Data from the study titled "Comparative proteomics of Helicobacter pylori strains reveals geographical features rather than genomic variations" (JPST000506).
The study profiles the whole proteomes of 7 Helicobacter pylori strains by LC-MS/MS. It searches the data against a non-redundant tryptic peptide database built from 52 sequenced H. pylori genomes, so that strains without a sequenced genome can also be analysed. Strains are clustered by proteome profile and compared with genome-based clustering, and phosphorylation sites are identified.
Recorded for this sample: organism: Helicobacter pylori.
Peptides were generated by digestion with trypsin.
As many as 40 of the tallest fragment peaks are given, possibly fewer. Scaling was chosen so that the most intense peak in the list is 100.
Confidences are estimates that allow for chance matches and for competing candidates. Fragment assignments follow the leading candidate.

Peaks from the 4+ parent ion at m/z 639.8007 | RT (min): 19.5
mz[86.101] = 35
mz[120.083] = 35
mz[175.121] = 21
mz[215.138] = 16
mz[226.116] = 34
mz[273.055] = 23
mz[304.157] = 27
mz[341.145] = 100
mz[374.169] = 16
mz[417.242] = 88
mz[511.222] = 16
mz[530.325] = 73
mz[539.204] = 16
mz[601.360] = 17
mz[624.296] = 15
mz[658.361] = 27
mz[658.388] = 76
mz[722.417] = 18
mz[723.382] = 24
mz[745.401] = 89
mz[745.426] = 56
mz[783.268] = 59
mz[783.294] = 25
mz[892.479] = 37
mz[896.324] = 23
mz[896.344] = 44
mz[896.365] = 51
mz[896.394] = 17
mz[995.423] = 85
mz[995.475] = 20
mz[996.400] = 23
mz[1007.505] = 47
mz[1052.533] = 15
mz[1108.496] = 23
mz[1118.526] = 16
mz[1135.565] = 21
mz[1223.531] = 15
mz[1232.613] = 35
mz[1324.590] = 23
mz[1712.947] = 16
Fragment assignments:
* 175.121 = y1
* 304.157 = y2
* 417.242 = y3
* 530.325 = y4
* 601.360 = y5
* 658.388 = y6
* 745.426 = y7
* 892.479 = y8
* 1007.505 = y9
* 1135.565 = y10
* 1232.613 = y11
* 273.055 = b2
* 783.268 = b6
* 896.365 = b7
* 995.423 = b8
* 1108.496 = b9
* 1223.531 = b10
* 1324.590 = b11
* 1118.526 = y10-17
* 226.116 = int. PQ
* 341.145 = int. PQD
* 374.169 = int. EPF
* 511.222 = int. PFEH
* 723.382 = int. PFEHLV
* 120.083 = F immonium
Sequences that fit:
1. C[Pyro-carbamidomethyl]EPFEHLVIDTPQDFSGAIIER | 0.70